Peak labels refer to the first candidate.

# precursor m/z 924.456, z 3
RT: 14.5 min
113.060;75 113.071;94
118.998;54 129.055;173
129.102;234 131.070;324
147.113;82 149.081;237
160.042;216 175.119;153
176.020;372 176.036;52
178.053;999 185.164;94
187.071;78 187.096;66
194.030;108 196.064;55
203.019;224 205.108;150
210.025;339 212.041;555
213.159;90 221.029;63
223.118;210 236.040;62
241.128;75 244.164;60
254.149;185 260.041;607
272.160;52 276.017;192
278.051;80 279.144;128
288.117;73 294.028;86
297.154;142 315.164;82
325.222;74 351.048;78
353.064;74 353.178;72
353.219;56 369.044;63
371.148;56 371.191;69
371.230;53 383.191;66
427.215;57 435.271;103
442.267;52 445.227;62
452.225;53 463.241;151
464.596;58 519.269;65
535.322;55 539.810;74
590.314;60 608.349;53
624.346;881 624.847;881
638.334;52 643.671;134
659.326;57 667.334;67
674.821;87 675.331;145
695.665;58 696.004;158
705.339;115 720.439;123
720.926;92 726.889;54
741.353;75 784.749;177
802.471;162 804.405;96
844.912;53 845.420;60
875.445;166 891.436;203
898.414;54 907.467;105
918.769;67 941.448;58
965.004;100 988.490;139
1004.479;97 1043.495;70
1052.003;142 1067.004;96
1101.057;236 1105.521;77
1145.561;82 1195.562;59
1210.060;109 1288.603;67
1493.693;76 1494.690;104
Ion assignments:
891.436	y27+++
254.149	b3
175.119	y1
988.490	y20++
1210.060	y24++
1004.479	b11-NH3
1145.561	y23++
325.222	a4
918.769	precursor-NH3+++
1288.603	b13-NH3
667.334	b7
1195.562	y12
353.219	b4
Match: VPGVENAEGPAQRAEAPEGQGQGPQAAR
Match confidence: highly likely
Elemental formula: C114H183N39O42; Calculated monoisotopic mass: 2770.3383 Da; Share of listed intensity explained: 10%; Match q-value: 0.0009; Protein: Protein phosphatase 1, regulatory subunit 12C (Ppp1r12c, F6XWD4); Protein positions: 518-545; Species: Mus musculus; Residues whose order the peaks leave open: P2-G3, N6-A7, G9-A16, P17-A27

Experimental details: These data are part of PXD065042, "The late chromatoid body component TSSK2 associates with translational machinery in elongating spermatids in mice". Source species: Mus musculus. The sample: strain: C57BL/6; material: testis lysate; treatment: anti-TSSK2 immunoprecipitation; extract: co-immunoprecipitation on Protein G beads. Digest: trypsin. Acquired on Q Exactive HF with HCD.